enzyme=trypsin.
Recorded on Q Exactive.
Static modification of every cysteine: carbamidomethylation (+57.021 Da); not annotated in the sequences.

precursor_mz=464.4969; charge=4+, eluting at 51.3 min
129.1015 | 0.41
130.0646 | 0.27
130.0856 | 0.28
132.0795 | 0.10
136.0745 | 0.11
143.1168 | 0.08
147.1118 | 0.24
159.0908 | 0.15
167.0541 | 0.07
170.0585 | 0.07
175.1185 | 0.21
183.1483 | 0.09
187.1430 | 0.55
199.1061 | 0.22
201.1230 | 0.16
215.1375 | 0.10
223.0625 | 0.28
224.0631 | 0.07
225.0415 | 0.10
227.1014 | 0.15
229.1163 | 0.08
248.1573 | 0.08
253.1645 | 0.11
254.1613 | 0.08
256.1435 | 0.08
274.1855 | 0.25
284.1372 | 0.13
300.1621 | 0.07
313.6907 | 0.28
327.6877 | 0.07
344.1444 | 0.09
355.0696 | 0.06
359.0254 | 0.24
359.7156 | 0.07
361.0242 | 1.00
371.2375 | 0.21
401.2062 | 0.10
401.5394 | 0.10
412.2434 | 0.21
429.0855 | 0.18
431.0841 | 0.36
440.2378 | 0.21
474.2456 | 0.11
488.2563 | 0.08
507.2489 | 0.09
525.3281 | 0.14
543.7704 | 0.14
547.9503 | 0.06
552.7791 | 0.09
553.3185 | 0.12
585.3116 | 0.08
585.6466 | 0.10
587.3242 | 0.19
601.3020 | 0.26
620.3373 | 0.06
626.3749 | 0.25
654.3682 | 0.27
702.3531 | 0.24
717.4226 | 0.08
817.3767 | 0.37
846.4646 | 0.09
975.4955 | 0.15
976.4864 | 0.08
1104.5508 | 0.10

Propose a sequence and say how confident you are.
TLRPWPEEEIREATK
Estimated probability: 99%

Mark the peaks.
129.1015 → y1-H2O+
130.0856 → y1-NH3+
147.1118 → y1+
159.0908 → Imm-W
187.1430 → a2+
215.1375 → b2+
248.1573 → y2+
327.6877 → b5++
371.2375 → b3+
401.2062 → y10+++
401.5394 → y10+++ isotope
440.2378 → int. RPW
488.2563 → y8++
543.7704 → y9-H2O++
552.7791 → y9++
553.3185 → int. LRPW
585.3116 → y14+++
585.6466 → y14+++ isotope
601.3020 → y10++
626.3749 → a5+
654.3682 → b5+
717.4226 → y6+
846.4646 → y7+
975.4955 → y8+
1104.5508 → y9+

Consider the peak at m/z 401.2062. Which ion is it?
m/z 401.2062 = y10+++; the last 10 residues (PEEEIREATK), charge 3+.

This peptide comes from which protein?
Pyruvate:ferredoxin oxidoreductase alpha subunit (porA, A0A0K2G8Q9), residues 322 to 336.